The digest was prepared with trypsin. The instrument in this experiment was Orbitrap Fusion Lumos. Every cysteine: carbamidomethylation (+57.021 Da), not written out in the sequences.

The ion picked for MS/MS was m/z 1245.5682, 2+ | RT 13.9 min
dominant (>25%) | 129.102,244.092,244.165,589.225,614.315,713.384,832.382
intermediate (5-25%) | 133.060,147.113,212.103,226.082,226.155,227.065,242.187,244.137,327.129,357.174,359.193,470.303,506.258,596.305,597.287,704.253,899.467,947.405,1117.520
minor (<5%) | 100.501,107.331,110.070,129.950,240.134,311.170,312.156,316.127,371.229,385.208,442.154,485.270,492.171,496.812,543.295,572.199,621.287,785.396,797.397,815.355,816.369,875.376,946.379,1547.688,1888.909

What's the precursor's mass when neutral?
(m/z − 1.00728) × 2 = 2489.122 Da.

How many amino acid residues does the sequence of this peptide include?
Residue count: 21.

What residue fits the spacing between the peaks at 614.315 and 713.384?
It works out to 99.069, which fits valine (V) (residue mass 99.068).

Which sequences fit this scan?
DQLKEVWEETDGLDPNDFDPK
Probability: 99%

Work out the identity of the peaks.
{"244.165": "y2", "832.382": "y7", "589.225": "int PNDFD", "244.092": "b2", "614.315": "b5", "129.102": "y1-H2O", "713.384": "b6", "357.174": "b3", "226.155": "y2-H2O", "596.305": "b5-H2O", "242.187": "int LK", "147.113": "y1", "327.129": "int DPN", "947.405": "y8", "506.258": "y4", "1117.520": "y10", "212.103": "int PN", "899.467": "b7", "227.065": "b2-NH3", "359.193": "y3", "597.287": "b5-NH3", "226.082": "b2-H2O", "316.127": "int WE", "485.270": "b4", "815.355": "y7-NH3", "492.171": "int NDFD", "442.154": "int DPND", "621.287": "y5", "543.295": "int KEVW", "371.229": "int LKE"}

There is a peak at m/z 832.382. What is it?
m/z 832.382 is y7: the last 7 residues (PNDFDPK), charge 1+.

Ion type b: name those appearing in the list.
b2, b3, b4, b5, b6 and b7.